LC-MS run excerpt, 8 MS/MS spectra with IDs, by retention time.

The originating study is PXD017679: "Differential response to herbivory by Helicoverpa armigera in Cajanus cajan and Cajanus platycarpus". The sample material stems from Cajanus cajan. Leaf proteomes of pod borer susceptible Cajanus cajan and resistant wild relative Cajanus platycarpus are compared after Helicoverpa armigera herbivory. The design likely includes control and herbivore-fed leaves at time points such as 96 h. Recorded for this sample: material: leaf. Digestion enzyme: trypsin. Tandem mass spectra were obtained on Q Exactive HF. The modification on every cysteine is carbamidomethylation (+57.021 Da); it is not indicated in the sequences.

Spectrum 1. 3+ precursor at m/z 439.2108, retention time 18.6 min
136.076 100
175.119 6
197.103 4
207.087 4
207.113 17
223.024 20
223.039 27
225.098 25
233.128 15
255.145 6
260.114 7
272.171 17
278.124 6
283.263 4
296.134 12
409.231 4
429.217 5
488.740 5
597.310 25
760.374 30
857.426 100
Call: YASHPYSTHPR [confident, 99%]
Modifications: none | Cleavages seen: 6 of 10 | Neutral mass: 1314.611 Da | Stretches of unproven order: Y1-H4, S7-T8
Fragment matches: {"y1+": 175.119, "y2+": 272.171, "y3+": 409.231, "y5+": 597.310, "y6+": 760.374, "y7+": 857.426, "y7++": 429.217, "y2-NH3+": 255.145, "y8-H2O++": 488.740, "a2+": 207.113, "SH-CO internal": 197.103, "SH-H2O internal": 207.087, "SH internal": 225.098, "ASH-H2O internal": 278.124, "ASH internal": 296.134, "Y immonium": 136.076}

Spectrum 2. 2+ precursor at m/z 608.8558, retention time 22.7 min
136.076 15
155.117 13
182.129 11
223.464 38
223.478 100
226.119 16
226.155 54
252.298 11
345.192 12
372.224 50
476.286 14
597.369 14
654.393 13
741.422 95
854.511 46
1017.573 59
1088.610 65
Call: KAYISGPKPQK [confident, 99%]
Modifications: none | Cleavages seen: 7 of 10 | Neutral mass: 1215.697 Da | Stretches of unproven order: P7-K8, P9-K11
Fragment matches: {"y3+": 372.224, "y5+": 597.369, "y6+": 654.393, "y7+": 741.422, "y8+": 854.511, "y9+": 1017.573, "y10+": 1088.610, "b4+": 476.286, "b2-H2O+": 182.129, "b3-H2O+": 345.192, "PQ internal": 226.119, "PK internal": 226.155, "Y immonium": 136.076}

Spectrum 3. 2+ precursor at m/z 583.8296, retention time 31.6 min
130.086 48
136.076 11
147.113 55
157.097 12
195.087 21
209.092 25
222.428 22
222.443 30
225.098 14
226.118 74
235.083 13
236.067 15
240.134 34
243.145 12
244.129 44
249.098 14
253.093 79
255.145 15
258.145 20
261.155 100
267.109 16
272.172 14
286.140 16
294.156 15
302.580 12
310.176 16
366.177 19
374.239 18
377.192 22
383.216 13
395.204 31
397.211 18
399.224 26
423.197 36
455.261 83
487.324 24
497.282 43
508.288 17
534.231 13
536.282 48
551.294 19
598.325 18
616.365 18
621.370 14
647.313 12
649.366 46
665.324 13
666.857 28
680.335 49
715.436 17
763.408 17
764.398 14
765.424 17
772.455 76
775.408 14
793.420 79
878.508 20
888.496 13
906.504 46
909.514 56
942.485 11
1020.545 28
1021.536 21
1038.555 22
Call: KEHGVELLNK [confident, 99%]
Modifications: none | Cleavages seen: 9 of 9 | Neutral mass: 1165.645 Da | Stretches of unproven order: none
Fragment matches: {"y1+": 147.113, "y2+": 261.155, "y3+": 374.239, "y4+": 487.324, "y5+": 616.365, "y6+": 715.436, "y7+": 772.455, "y8+": 909.514, "y8++": 455.261, "y9+": 1038.555, "b2+": 258.145, "b3+": 395.204, "b5+": 551.294, "b6+": 680.335, "b7+": 793.420, "b7++": 397.211, "b8+": 906.504, "b9+": 1020.545, "y1-NH3+": 130.086, "y2-H2O+": 243.145, "y2-NH3+": 244.129, "y9-NH3+": 1021.536, "b2-H2O+": 240.134, "b3-H2O+": 377.192, "b7-H2O+": 775.408, "b8-H2O+": 888.496, "a7+": 765.424, "a8+": 878.508, "GV internal": 157.097, "HG internal": 195.087, "EH-H2O internal": 249.098, "EH internal": 267.109, "GVE internal": 286.140, "HGV internal": 294.156, "GVEL internal": 399.224, "EHGV internal": 423.197}

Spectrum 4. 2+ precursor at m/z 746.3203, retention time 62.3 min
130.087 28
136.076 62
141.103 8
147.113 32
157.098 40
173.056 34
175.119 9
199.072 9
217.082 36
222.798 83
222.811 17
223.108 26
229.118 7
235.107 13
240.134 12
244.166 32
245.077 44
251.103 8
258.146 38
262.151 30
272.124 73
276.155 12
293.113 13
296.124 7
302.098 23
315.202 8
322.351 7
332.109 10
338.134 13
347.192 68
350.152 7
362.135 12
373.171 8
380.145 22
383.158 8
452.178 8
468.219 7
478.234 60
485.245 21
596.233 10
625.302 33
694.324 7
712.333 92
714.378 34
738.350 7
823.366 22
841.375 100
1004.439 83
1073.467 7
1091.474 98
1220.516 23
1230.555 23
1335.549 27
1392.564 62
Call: VGDESYESFMAEK [confident, 99%]
Modifications: none | Cleavages seen: 12 of 12 | Neutral mass: 1490.626 Da | Stretches of unproven order: none
Fragment matches: {"y1+": 147.113, "y2+": 276.155, "y3+": 347.192, "y4+": 478.234, "y5+": 625.302, "y6+": 712.333, "y7+": 841.375, "y8+": 1004.439, "y9+": 1091.474, "y10+": 1220.516, "y11+": 1335.549, "y12+": 1392.564, "b2+": 157.098, "b3+": 272.124, "y1-NH3+": 130.087, "y2-H2O+": 258.146, "y6-H2O+": 694.324, "y7-H2O+": 823.366, "y9-H2O+": 1073.467, "b4-H2O+": 383.158, "GD internal": 173.056, "ES-H2O internal": 199.072, "ES internal": 217.082, "SY-CO internal": 223.108, "SF internal": 235.107, "DE internal": 245.077, "SY internal": 251.103, "YE internal": 293.113, "GDE internal": 302.098, "DES internal": 332.109, "FMA internal": 350.152, "ESY-H2O internal": 362.135, "ESY internal": 380.145, "Y immonium": 136.076}

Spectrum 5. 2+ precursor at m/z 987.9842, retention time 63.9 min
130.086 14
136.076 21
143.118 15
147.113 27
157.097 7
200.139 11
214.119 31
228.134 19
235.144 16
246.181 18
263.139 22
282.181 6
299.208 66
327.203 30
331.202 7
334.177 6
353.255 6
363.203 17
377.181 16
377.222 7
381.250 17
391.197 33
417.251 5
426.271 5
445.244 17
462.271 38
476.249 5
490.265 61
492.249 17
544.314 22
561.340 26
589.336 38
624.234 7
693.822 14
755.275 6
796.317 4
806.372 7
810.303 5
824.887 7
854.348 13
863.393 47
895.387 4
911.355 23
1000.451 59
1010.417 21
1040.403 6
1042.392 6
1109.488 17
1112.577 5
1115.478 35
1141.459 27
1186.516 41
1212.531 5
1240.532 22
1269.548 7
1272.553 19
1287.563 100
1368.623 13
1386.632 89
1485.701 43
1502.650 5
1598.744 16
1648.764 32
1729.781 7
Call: VGGIYVVTADHGNAEDMVK [confident, 99%]
Modifications: none | Cleavages seen: 15 of 18 | Neutral mass: 1973.954 Da | Stretches of unproven order: V1-G2, N13-E15
Fragment matches: {"y1+": 147.113, "y2+": 246.181, "y3+": 377.222, "y4+": 492.249, "y7+": 806.372, "y8+": 863.393, "y9+": 1000.451, "y10+": 1115.478, "y11+": 1186.516, "y12+": 1287.563, "y13+": 1386.632, "y13++": 693.822, "y14+": 1485.701, "y15+": 1648.764, "y15++": 824.887, "b2+": 157.097, "b3+": 214.119, "b4+": 327.203, "b5+": 490.265, "b6+": 589.336, "b11+": 1112.577, "b16+": 1598.744, "b17+": 1729.781, "y1-NH3+": 130.086, "y12-H2O+": 1269.548, "y13-H2O+": 1368.623, "a4+": 299.208, "a5+": 462.271, "a6+": 561.340, "GGI internal": 228.134, "YV-CO internal": 235.144, "YV internal": 263.139, "GIY internal": 334.177, "GGIY internal": 391.197, "Y immonium": 136.076}

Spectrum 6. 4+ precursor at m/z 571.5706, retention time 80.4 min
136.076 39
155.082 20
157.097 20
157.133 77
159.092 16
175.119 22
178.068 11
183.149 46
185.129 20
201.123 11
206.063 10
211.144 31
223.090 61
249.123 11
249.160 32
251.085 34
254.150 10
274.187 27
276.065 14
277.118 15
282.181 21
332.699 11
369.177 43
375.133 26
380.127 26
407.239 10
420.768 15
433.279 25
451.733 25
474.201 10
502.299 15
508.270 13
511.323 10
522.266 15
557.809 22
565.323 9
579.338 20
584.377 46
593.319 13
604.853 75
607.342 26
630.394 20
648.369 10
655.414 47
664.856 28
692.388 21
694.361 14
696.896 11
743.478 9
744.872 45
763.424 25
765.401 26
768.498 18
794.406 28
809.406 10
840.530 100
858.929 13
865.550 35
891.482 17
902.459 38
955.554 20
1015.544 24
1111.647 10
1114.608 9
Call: GVLHWVAQPSPGVDPLKVEVR [confident, 99%]
Modifications: none | Cleavages seen: 16 of 20 | Neutral mass: 2282.253 Da | Stretches of unproven order: G1-V2, L3-H4, G12-V13, V18-E19
Fragment matches: {"y1+": 175.119, "y2+": 274.187, "y4+": 502.299, "y5+": 630.394, "y6+": 743.478, "y7+": 840.530, "y7++": 420.768, "y8+": 955.554, "y10+": 1111.647, "y11++": 604.853, "y12++": 648.369, "y13++": 696.896, "b2+": 157.097, "b4+": 407.239, "b5+": 593.319, "b6+": 692.388, "b7+": 763.424, "b8+": 891.482, "b13++": 664.856, "a5+": 565.323, "PGV internal": 254.150, "PGVD internal": 369.177, "W immonium": 159.092}
Probably co-isolated: LYPLAPIINK [z=2] - y5+ 584.377, y6+ 655.414, y7+ 768.498, y8+ 865.550

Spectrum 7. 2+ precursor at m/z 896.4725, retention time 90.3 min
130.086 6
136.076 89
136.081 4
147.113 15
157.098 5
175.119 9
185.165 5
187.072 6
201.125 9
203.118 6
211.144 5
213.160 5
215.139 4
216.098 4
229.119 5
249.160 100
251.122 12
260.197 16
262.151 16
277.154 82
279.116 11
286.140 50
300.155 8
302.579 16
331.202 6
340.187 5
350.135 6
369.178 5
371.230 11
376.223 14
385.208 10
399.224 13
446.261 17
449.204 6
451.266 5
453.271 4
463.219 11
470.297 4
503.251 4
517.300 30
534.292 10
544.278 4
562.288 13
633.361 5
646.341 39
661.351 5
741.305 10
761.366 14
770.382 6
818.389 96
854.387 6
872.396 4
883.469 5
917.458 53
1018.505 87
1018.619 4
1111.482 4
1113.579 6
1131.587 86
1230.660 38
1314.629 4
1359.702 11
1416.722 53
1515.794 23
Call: YLVGEVLTVGDEAGELK [confident, 99%]
Modifications: none | Cleavages seen: 14 of 16 | Neutral mass: 1790.930 Da | Stretches of unproven order: Y1-L2, G14-E15
Fragment matches: {"y1+": 147.113, "y2+": 260.197, "y4+": 446.261, "y5+": 517.300, "y6+": 646.341, "y7+": 761.366, "y8+": 818.389, "y9+": 917.458, "y10+": 1018.505, "y11+": 1131.587, "y12+": 1230.660, "y13+": 1359.702, "y14+": 1416.722, "y15+": 1515.794, "b2+": 277.154, "b3+": 376.223, "b5+": 562.288, "b6+": 661.351, "y1-NH3+": 130.086, "y3-H2O+": 371.230, "y11-H2O+": 1113.579, "b5-H2O+": 544.278, "a2+": 249.160, "a5+": 534.292, "a6+": 633.361, "VG internal": 157.098, "LV-CO internal": 185.165, "GE internal": 187.072, "TV internal": 201.125, "LV internal": 213.160, "LT internal": 215.139, "EV internal": 229.119, "VGE internal": 286.140, "GEL internal": 300.155, "VGEV internal": 385.208, "LVGE internal": 399.224, "Y immonium": 136.076}

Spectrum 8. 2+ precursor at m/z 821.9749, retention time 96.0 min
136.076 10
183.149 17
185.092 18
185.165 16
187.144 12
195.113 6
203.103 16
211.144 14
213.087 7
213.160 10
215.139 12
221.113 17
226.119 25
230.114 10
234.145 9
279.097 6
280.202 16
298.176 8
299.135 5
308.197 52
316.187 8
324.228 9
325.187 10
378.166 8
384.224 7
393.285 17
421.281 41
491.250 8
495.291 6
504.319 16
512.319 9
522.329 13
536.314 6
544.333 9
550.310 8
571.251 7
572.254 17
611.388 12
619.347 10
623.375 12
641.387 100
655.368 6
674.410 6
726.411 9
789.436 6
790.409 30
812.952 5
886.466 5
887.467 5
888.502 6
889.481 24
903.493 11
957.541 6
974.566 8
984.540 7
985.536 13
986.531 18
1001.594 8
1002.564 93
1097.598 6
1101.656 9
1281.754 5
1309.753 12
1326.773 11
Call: VLGNKVDYLPPILTT [confident, 99%]
Modifications: none | Cleavages seen: 10 of 14 | Neutral mass: 1641.935 Da | Stretches of unproven order: V1-L2, G3-N4, P11-I12
Fragment matches: {"y2+": 221.113, "y5+": 544.333, "y6+": 641.387, "b2+": 213.160, "b4+": 384.224, "b5+": 512.319, "b6+": 611.388, "b7+": 726.411, "b8+": 889.481, "b9+": 1002.564, "b10++": 550.310, "b12+": 1309.753, "y2-H2O+": 203.103, "y3-H2O+": 316.187, "y6-H2O+": 623.375, "b5-NH3+": 495.291, "b9-NH3+": 985.536, "a2+": 185.165, "a9+": 974.566, "a12+": 1281.754, "LP-CO internal": 183.149, "LT-CO internal": 187.144, "PP internal": 195.113, "LP internal": 211.144, "LT internal": 215.139, "DY internal": 279.097, "LPP internal": 308.197, "PIL internal": 324.228, "VDY internal": 378.166, "LPPI internal": 421.281, "VDYL internal": 491.250, "PPILT internal": 522.329, "Y immonium": 136.076}